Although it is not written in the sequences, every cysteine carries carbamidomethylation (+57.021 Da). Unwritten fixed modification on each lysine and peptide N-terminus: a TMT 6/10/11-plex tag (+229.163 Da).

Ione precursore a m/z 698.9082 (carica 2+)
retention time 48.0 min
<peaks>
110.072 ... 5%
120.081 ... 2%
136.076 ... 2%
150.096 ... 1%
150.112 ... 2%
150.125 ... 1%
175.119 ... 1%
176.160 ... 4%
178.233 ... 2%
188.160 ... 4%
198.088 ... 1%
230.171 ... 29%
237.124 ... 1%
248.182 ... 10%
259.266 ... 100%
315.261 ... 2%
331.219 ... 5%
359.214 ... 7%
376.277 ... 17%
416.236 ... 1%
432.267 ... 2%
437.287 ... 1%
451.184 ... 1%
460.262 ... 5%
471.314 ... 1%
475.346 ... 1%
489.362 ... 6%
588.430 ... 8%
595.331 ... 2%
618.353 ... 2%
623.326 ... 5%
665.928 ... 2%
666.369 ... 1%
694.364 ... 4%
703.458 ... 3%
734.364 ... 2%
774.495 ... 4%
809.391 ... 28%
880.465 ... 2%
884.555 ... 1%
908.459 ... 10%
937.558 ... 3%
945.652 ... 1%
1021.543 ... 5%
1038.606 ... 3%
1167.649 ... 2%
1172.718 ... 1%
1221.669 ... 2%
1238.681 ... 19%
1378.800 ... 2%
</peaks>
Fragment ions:
- 230.17: tag ion
- 809.39: b5+
- 376.28: y1+
- 908.46: b6+
- 588.43: y3+
- 359.21: b1+
- 489.36: y2+
- 460.26: b2+
- 1021.54: b7+
- 331.22: a1+
- 623.33: b3+
- 694.36: b4+
- 774.50: y5+
- 1038.61: y7+
- 703.46: y4+
- 937.56: y6+
- 136.08: imm(Y)
- 432.27: a2+
- 595.33: a3+
- 880.47: a6+
- 451.18: int. TYAD
- 666.37: a4+
Call: ETYADVIK
Confidence in the match: 99%
PTMs: only the fixed ones; Error: +0.2 ppm; Bonds covered: 7 of 7; Protein's organism: Bacillus subtilis; Order not fixed by the main ion series: none

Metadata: The sample derives from Bacillus subtilis PY79. The sample: strain: PY79; material: mature spores; extract: high pH reversed-phase peptide fraction; fraction: 4. Digest: trypsin. Acquired on Orbitrap Fusion.